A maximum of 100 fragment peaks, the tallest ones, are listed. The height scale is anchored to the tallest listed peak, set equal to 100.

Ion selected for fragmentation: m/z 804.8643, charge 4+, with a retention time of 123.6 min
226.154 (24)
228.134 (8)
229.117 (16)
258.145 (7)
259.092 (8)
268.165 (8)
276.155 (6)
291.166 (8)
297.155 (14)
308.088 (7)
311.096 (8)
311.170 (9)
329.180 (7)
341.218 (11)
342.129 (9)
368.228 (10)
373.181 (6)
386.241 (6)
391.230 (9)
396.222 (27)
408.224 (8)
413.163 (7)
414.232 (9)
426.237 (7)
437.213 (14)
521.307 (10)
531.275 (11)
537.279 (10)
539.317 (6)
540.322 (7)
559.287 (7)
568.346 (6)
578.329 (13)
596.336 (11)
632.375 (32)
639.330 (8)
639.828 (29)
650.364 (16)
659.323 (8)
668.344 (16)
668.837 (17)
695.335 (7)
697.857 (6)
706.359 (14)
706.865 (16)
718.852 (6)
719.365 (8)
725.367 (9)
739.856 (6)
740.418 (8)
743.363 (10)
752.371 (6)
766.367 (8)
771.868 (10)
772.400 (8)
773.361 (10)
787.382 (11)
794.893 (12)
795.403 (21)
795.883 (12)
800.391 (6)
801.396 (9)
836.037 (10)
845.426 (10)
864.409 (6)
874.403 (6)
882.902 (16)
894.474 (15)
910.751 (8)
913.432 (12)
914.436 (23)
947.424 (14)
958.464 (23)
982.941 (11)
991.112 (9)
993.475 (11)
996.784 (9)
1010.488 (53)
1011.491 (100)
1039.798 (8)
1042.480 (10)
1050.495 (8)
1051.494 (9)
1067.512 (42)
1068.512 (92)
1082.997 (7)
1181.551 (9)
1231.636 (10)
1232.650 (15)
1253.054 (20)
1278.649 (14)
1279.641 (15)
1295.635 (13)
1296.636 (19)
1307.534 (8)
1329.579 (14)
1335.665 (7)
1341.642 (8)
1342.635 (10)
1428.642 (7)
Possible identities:
1. VEEEPKPEDAGAAETEVKEEEEEKEEEK, probability 90%
Modified residues: none; Elemental formula: C133H210N32O60; Calculated monoisotopic mass: 3215.4365 Da; Precursor error: -2.6 ppm; Bond coverage: 9 of 27; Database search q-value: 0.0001; Protein: Protein 4.1 (epb41a, A0AC58I125); Measured neutral mass: 3215.428 Da
Ion assignments:
y2+ 276.155
y10+ 1307.534
y14++ 882.902
y15++ 947.424
y16++ 982.941
y22++ 1253.054
y24+++ 910.751
y26+++ 996.784
y27+++ 1039.798
b2+ 229.117
y2-H2O+ 258.145
y6-H2O+ 773.361
y14-NH3++ 874.403

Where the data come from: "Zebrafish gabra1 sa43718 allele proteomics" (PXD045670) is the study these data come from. Organism of origin: Danio rerio. Proteomics of whole brain homogenates from zebrafish larvae carrying the gabra1 sa43718 nonsense allele compared with wildtype siblings. Pools of nine brains per genotype with two biological replicates were analysed to find proteins with abnormal expression after loss of gabra1 function. Conditions of this sample: material: whole brain homogenate. The peptides result from digestion with trypsin. The measurements were made on Q Exactive.